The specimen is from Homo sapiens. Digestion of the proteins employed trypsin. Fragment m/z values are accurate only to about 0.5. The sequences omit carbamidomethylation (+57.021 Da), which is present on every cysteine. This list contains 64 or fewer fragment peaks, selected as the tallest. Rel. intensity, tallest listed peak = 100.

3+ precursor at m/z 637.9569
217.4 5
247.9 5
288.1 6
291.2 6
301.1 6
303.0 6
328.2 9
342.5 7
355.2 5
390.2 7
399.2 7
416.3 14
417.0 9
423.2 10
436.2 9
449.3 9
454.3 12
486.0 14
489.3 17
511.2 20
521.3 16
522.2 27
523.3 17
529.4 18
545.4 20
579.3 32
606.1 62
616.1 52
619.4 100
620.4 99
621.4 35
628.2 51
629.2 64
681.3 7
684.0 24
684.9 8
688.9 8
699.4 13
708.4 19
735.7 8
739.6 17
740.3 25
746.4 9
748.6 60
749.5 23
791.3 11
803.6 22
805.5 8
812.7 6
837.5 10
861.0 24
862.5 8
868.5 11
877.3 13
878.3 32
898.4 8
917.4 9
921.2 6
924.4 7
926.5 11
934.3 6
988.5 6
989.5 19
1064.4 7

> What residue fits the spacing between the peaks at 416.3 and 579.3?
The residue mass of tyrosine (Y) is 163.1, which matches the gap of 163.0.

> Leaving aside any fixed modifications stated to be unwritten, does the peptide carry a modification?
No.

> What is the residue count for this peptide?
The peptide is 16 residues long.

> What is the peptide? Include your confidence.
ASEEEENKASEEYIQR
Match confidence: 0.99

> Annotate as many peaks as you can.
288.1 -> b3 | 303.0 -> y2 | 416.3 -> y3 | 417.0 -> b4 | 486.0 -> b9-H2O²⁺ | 489.3 -> y8-H2O²⁺ | 529.4 -> b10-H2O²⁺ | 579.3 -> y4 | 619.4 -> y10²⁺ | 684.0 -> y11²⁺ | 708.4 -> y5 | 748.6 -> y12²⁺ | 805.5 -> b14²⁺ | 837.5 -> y6 | 868.5 -> y14-H2O²⁺ | 877.3 -> y14²⁺ | 917.4 -> b8 | 921.2 -> y15²⁺ | 924.4 -> y7 | 988.5 -> b9

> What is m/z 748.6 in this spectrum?
Assignment for m/z 748.6: y12²⁺, i.e. the last 12 residues (EENKASEEYIQR), charge 2+.

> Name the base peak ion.
The ion y10²⁺ gives the peak at m/z 619.4; it corresponds to the last 10 residues (NKASEEYIQR), charge 2+.

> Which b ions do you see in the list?
b3, b4, b8, b9 and b14.

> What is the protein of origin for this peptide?
E3 ubiquitin-protein ligase RNF168 (RNF168, Q8IYW5), residues 133 to 148.